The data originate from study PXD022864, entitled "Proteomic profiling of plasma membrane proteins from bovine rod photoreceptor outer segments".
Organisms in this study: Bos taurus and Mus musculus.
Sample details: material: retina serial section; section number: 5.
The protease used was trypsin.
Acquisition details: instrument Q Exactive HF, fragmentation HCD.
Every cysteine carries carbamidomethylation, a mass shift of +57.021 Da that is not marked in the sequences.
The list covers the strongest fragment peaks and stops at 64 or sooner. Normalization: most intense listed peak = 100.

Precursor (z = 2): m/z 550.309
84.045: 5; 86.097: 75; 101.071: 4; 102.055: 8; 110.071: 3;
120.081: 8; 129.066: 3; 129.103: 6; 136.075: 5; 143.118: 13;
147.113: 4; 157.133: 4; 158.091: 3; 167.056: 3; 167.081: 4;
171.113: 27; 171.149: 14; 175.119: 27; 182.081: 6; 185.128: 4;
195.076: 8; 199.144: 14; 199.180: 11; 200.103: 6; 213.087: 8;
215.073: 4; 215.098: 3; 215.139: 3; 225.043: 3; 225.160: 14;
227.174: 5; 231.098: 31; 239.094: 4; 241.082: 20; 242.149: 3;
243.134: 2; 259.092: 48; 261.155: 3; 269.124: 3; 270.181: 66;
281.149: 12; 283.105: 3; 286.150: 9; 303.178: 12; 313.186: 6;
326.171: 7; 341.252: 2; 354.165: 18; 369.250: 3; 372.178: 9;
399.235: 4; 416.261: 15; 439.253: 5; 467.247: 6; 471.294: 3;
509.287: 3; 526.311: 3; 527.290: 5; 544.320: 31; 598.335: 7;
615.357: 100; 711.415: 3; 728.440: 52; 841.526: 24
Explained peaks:
* 84.045 = imm(E-H2O)
* 86.097 = imm(L/I)
* 101.071 = imm(Q)
* 102.055 = a1
* 157.133 = internal LA-CO
* 158.091 = y1-NH3
* 175.119 = y1
* 185.128 = internal LA
* 199.180 = internal LL-CO
* 200.103 = internal AQ
* 215.139 = internal EL-CO
* 227.174 = internal LL
* 231.098 = a2
* 241.082 = b2-H2O
* 242.149 = internal QI
* 243.134 = internal EL
* 259.092 = b2
* 286.150 = y2-NH3
* 303.178 = y2
* 313.186 = internal LAQ
* 354.165 = b3-H2O
* 372.178 = b3
* 399.235 = y3-NH3
* 416.261 = y3
* 467.247 = b4-H2O
* 526.311 = y4-H2O
* 527.290 = y4-NH3
* 544.320 = y4
* 598.335 = y5-NH3
* 615.357 = y5
* 711.415 = y6-NH3
* 728.440 = y6
* 841.526 = y7
Potential peptides: {"EELLAQIQR": "very strong, 99%"}
Modified residues: none; Calculated monoisotopic mass: 1098.6033 Da; Bond coverage: 7 of 8; Order taken from the database: none